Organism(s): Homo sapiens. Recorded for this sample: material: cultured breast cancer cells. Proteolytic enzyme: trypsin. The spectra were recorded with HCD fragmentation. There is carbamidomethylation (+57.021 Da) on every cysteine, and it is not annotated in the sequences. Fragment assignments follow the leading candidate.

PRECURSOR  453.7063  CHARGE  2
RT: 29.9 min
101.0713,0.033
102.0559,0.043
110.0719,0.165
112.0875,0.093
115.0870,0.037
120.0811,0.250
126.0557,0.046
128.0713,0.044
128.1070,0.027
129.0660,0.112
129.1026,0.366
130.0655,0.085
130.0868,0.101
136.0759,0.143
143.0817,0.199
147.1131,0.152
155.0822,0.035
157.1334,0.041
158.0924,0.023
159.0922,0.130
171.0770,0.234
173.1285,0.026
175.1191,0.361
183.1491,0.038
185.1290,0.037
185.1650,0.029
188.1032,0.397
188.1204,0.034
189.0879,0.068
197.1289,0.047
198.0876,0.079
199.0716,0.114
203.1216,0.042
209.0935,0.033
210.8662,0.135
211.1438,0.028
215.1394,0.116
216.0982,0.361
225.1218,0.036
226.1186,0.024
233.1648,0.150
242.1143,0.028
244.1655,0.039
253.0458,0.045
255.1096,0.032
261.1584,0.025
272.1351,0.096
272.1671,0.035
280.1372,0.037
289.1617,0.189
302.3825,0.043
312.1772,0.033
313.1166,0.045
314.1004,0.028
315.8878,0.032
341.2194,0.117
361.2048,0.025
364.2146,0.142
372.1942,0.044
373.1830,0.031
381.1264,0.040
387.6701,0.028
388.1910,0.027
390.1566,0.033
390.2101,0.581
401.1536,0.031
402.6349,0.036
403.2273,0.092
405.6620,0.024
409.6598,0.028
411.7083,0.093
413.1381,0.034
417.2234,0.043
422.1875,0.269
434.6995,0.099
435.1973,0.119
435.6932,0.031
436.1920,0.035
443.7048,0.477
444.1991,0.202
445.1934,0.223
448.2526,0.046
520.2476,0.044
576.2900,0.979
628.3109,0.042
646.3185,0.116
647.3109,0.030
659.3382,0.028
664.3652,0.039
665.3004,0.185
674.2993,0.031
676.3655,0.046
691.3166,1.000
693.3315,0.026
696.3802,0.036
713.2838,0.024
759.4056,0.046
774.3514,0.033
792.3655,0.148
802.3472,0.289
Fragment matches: 175.1191 y1 +R; 289.1617 y2 +N; 390.2101 y3 +T; 576.2900 y4 +W; 691.3166 y5 +D; 792.3655 y6 +T; 216.0982 b2 +NT; 158.0924 y1-NH3; 272.1351 y2-NH3; 373.1830 y3-NH3; 280.1372 y4-NH3++; 774.3514 y6-H2O; 198.0876 b2-H2O; 199.0716 b2-NH3; 313.1166 b3-H2O; 314.1004 b3-NH3; 188.1032 a2; 445.1934 parent-NH3++; 112.0875 immonium R-NH3; 159.0922 immonium W
Candidate peptides:
* NTDWTNR (very high)
Mods: none; Precursor error: -1.2 ppm; Share of listed intensity explained: 44%; Bonds covered: 6 of 6; Taxon: Homo sapiens; Order not shown by the fragments: none